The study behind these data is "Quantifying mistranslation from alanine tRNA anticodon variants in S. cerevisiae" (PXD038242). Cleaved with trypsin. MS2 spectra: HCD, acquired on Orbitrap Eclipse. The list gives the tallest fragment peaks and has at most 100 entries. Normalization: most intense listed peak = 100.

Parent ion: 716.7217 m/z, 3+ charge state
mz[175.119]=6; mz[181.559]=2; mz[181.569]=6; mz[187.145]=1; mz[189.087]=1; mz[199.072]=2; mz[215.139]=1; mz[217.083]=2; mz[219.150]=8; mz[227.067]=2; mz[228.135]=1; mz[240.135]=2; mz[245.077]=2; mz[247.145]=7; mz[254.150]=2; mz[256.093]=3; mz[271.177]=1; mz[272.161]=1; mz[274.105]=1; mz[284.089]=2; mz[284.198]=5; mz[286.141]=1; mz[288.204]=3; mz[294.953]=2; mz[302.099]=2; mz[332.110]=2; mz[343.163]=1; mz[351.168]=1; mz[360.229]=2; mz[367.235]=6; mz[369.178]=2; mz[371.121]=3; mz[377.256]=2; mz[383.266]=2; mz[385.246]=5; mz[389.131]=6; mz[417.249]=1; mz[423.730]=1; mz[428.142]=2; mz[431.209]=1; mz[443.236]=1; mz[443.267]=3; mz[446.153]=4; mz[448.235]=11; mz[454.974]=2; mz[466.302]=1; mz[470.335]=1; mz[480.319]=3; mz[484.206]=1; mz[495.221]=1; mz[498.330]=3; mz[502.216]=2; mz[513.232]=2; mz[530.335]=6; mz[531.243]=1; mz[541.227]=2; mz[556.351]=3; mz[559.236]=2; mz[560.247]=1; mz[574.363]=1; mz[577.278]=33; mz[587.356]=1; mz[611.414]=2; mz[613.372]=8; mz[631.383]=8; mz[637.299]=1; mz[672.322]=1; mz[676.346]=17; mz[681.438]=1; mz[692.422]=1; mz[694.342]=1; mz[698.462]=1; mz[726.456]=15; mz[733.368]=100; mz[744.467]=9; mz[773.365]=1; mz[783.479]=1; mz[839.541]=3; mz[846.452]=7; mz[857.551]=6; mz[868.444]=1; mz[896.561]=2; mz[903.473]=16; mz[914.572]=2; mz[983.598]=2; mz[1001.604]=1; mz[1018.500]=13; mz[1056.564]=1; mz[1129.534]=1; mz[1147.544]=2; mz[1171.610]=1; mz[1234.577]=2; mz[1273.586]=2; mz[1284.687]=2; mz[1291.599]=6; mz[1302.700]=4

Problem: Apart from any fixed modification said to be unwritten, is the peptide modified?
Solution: Yes, list acetylation on K4 and carbamidomethylation on C17.

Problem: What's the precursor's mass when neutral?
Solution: From (m/z − 1.00728) × 3 we get 2147.143 Da.

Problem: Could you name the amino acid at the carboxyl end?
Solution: Residue: arginine (R).

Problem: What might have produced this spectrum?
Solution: FVIK[Acetyl]TIIGSEDGLGVEC[Carbamidomethyl]LR 99%

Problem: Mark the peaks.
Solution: 175.119 [y1], 288.204 [y2], 448.235 [y3], 577.278 [y4], 676.346 [y5], 733.368 [y6], 846.452 [y7], 423.730 [y7^2], 903.473 [y8], 1018.500 [y9], 1147.544 [y10], 1234.577 [y11], 1291.599 [y12], 247.145 [b2], 360.229 [b3], 530.335 [b4], 631.383 [b5], 744.467 [b6], 857.551 [b7], 914.572 [b8], 1001.604 [b9], 1302.700 [b12], 271.177 [y2-NH3], 431.209 [y3-NH3], 560.247 [y4-NH3], 443.236 [y8-H2O^2], 1129.534 [y10-H2O], 1273.586 [y12-H2O], 637.299 [y12-H2O^2], 613.372 [b5-H2O], 726.456 [b6-H2O], 839.541 [b7-H2O], 896.561 [b8-H2O], 983.598 [b9-H2O], 1284.687 [b12-H2O], 219.150 [a2], 187.145 [int TI-CO], 189.087 [int SE-CO], 199.072 [int SE-H2O], 215.139 [int TI], 217.083 [int SE], 227.067 [int ED-H2O], 228.135 [int GLG], 245.077 [int ED], 254.150 [int K[Acetyl]T-H2O], 256.093 [int GSE-H2O], 272.161 [int K[Acetyl]T], 274.105 [int GSE], 284.089 [int EDG-H2O], 284.198 [int IK[Acetyl]], 286.141 [int DGL], 302.099 [int EDG], 332.110 [int SED], 343.163 [int DGLG], 367.235 [int IK[Acetyl]T-H2O], 383.266 [int VIK[Acetyl]], 385.246 [int IK[Acetyl]T], 389.131 [int GSED], 498.330 [int IK[Acetyl]TI]

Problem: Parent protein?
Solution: Acetyl-CoA carboxylase (ACC1, Q00955), residues 1688 to 1706.